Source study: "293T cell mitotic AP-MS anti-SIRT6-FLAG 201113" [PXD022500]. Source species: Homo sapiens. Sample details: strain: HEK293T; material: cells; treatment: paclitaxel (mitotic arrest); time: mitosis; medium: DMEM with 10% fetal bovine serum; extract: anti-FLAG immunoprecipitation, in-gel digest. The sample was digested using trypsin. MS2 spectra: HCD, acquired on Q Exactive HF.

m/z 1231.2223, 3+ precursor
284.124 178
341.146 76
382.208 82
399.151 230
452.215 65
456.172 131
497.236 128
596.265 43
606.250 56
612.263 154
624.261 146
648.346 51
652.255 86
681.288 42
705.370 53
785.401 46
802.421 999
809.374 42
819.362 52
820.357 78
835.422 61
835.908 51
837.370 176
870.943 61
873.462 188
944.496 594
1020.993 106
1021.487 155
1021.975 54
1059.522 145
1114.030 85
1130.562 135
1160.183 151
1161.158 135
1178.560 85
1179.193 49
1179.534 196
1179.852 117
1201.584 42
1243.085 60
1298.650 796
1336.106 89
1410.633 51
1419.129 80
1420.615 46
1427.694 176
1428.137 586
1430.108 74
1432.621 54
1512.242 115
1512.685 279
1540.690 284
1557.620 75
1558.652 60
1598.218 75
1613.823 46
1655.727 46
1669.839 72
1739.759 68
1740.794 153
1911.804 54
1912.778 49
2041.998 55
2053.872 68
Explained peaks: 648.35 y6, 705.37 y7, 802.42 y8, 873.46 y9, 944.50 y10, 1059.52 y11, 1130.56 y12, 1201.58 y13, 1298.65 y14, 1427.69 y15, 1669.84 y18, 835.42 y18++, 870.94 y19++, 1020.99 y23++, 1114.03 y25++, 1178.56 y26++, 1243.09 y27++, 1336.11 y29++, 1428.14 y31++, 1540.69 y34++, 1598.22 y35++, 1655.73 y36++, 1739.76 y38++, 1160.18 y38+++, 1179.19 y39+++, 382.21 b4, 497.24 b5, 612.26 b6, 837.37 b9, 785.40 y8-NH3, 1419.13 y31-H2O++, 819.36 b9-H2O, 284.12 PAD internal, 341.15 GPAD internal, 399.15 PADD internal, 456.17 PADDG internal, 1021.49 y23++ isotope, 1179.53 y39+++ isotope
Best match: (cam)-VGPADDGPAPSGEEEGEGGGEAGGKEPAADAAPGPSAAFR - likely
Neutral mass: 3690.645 Da